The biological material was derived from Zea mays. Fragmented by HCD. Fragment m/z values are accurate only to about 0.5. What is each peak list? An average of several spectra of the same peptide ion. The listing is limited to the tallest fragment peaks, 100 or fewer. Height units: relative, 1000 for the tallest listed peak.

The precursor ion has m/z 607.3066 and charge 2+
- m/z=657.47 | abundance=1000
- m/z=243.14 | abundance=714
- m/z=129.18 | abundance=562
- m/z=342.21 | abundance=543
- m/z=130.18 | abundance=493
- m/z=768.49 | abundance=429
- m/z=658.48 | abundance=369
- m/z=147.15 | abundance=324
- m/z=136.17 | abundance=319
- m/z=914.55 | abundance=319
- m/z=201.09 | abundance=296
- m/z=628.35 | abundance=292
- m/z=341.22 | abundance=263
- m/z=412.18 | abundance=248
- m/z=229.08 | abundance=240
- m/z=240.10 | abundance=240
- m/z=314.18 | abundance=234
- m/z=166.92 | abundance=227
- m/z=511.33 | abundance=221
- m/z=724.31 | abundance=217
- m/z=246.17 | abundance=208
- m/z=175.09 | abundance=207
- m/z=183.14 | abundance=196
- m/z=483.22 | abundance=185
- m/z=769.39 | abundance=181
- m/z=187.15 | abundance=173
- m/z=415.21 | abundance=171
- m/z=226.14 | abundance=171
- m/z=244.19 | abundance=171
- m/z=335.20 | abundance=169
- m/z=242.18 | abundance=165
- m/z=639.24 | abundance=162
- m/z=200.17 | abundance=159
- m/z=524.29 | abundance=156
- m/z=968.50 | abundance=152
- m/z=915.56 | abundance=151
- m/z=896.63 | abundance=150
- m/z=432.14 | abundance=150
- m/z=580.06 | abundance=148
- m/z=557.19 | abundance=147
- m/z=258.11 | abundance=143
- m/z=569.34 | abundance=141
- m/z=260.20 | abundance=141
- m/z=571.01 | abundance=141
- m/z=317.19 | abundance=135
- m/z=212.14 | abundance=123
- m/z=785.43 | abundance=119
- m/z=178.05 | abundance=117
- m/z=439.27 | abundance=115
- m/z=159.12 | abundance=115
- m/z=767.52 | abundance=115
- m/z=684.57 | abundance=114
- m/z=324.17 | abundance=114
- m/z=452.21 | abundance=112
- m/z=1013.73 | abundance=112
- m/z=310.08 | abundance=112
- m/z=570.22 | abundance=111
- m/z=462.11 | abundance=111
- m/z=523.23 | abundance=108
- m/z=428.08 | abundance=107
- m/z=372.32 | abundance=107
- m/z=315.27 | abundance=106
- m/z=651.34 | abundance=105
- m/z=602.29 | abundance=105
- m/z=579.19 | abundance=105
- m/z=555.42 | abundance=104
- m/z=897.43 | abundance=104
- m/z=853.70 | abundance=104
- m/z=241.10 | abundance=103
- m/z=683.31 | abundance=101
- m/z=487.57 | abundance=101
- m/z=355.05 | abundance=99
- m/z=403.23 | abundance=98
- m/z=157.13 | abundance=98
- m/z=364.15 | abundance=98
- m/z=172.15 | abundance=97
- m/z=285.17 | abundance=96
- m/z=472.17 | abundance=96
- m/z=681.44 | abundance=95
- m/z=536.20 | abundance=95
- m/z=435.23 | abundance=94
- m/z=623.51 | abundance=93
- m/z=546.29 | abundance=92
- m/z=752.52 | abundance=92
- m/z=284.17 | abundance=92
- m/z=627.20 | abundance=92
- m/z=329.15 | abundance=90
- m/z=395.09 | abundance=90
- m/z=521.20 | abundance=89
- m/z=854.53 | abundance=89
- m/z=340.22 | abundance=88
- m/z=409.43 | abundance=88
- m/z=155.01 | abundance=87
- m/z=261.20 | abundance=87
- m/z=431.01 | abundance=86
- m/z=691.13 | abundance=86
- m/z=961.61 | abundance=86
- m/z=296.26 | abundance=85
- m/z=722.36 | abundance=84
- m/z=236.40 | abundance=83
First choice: AEVEQPQDAVK
Conf.: 0.99
Molecular formula: C51H84N14O20 | Calculated mass: 1212.5986 Da | Share of listed intensity explained: 24% | Order not fixed by the main ion series: A1-E2, P6-D8
Identified fragments:
- y1-H2O, 129.18
- y1, 147.15
- b2-H2O, 183.14
- b2, 201.09
- y2, 246.17
- y3, 317.19
- y4-NH3, 415.21
- b5, 557.19
- y6, 657.47
- y6 13C, 658.48
- y7, 785.43
- y8, 914.55
- y8 13C, 915.56
- b9, 968.50